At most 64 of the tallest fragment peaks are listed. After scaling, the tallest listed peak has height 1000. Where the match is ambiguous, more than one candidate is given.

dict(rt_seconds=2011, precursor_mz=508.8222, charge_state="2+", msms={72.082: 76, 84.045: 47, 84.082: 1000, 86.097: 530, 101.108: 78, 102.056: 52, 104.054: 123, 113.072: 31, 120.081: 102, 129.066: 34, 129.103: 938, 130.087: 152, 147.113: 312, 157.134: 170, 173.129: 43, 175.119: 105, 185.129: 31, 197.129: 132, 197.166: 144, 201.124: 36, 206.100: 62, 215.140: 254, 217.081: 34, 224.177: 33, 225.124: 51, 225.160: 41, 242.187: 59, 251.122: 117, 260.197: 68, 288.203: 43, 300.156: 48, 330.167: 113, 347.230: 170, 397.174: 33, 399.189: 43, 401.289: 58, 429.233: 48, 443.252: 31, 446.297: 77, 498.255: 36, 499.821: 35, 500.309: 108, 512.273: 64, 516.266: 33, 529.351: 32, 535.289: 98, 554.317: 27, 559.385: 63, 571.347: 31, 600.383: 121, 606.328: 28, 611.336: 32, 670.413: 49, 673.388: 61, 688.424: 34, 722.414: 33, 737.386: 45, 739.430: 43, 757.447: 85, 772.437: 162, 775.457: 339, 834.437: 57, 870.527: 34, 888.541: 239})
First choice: KLSELVSIK (secure, 99%)
Molecular formula: C46H85N11O14 | Calculated mass: 1015.6277 Da | Explained intensity: 70% | Organism: Gibberella zeae | Order not shown by the fragments: none
Identified fragments: 72.082 = immonium V, 84.045 = immonium E-H2O, 84.082 = immonium K-NH3, 86.097 = immonium L/I, 101.108 = a1, 102.056 = immonium E, 129.103 = y1-H2O, 130.087 = y1-NH3, 147.113 = y1, 215.140 = y4-NH3++, 224.177 = b2-H2O, 225.160 = b2-NH3, 242.187 = b2, 260.197 = y2, 330.167 = int. LSE, 347.230 = y3, 429.233 = int. SELV, 443.252 = int. LSEL, 446.297 = y4, 499.821 = parent-H2O++, 500.309 = parent-NH3++, 554.317 = b5-NH3, 559.385 = y5, 571.347 = b5, 670.413 = b6, 688.424 = y6, 739.430 = b7-H2O, 757.447 = b7, 775.457 = y7, 870.527 = b8, 888.541 = y8
Another precursor seems to contribute: AIDLAPQYK [z=2] - 185.129 = b2, 300.156 = b3, 535.289 = y4, 606.328 = y5, 834.437 = y7

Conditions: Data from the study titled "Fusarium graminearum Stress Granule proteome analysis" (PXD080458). The sample comes from Fusarium graminearum. The digestion used trypsin. The instrument was Q Exactive.